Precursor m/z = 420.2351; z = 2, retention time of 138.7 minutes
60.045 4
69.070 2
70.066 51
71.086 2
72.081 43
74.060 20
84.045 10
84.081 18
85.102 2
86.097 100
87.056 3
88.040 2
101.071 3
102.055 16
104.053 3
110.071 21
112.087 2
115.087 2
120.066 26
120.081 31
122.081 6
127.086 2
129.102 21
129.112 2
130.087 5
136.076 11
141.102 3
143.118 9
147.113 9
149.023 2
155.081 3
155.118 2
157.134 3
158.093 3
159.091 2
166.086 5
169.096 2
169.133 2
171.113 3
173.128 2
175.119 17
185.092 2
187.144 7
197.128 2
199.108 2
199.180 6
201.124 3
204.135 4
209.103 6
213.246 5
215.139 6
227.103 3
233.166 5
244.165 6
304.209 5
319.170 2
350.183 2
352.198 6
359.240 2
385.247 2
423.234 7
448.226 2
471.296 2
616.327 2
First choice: none found
Neutral mass: 838.456 Da

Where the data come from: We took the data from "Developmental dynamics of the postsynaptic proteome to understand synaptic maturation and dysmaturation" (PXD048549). The study covers Callithrix jacchus and Mus musculus. The digesting enzyme was trypsin. These are HCD spectra acquired on Q Exactive HF-X.